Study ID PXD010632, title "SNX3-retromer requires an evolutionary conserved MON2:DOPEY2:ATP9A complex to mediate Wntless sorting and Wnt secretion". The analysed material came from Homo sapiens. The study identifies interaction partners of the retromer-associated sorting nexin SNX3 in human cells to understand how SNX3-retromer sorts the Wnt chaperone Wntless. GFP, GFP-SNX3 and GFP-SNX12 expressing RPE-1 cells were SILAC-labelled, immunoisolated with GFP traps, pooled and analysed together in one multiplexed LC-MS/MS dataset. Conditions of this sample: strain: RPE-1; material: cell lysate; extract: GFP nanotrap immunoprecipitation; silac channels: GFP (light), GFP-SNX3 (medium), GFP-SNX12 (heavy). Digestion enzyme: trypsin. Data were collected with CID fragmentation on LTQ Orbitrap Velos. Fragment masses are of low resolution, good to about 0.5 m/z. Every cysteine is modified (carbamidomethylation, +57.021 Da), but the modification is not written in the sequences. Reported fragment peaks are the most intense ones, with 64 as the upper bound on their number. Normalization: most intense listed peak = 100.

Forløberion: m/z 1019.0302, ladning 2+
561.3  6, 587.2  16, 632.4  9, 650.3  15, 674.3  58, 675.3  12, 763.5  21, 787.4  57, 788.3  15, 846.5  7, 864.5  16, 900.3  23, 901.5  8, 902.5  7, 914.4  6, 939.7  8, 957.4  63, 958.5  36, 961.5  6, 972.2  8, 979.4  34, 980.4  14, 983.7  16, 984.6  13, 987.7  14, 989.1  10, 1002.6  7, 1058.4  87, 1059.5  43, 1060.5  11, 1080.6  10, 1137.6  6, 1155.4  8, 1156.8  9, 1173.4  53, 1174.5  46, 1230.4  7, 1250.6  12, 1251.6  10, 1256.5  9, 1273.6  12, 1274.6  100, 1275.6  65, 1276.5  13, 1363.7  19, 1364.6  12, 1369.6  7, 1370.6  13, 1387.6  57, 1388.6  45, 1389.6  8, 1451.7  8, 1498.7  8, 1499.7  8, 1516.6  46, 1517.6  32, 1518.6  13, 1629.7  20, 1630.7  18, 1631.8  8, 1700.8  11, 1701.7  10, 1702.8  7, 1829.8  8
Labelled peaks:
mz,ion
587.2,y5
674.3,y6
787.4,y7
900.3,y8
957.4,y9
1058.4,y10
1173.4,y11
1274.6,y12
1387.6,y13
1516.6,y14
1629.7,y15
1700.8,y16
1829.8,y17
983.7,y18++
650.3,b6
763.5,b7
864.5,b8
979.4,b9
1080.6,b10
1137.6,b11
1250.6,b12
1363.7,b13
1155.4,y11-H2O
1256.5,y12-H2O
1369.6,y13-H2O
1370.6,y13-NH3
1498.7,y14-H2O
632.4,b6-H2O
846.5,b8-H2O
961.5,b9-H2O
675.3,y6 iso1
788.3,y7 iso1
901.5,y8 iso1
958.5,y9 iso1
980.4,b9 iso1
1059.5,y10 iso1
1174.5,y11 iso1
1251.6,b12 iso1
1275.6,y12 iso1
1364.6,b13 iso1
1388.6,y13 iso1
1517.6,y14 iso1
1630.7,y15 iso1
1701.7,y16 iso1
Proposed peptides:
- AK[+8.0142]EALELTDTGLLSGSEER[+10.0083] (almost certain, 99%)
Explained intensity: 86%; Bonds covered: 14 of 18; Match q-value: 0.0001; Organism: Homo sapiens; Precursor neutral mass: 2036.046 Da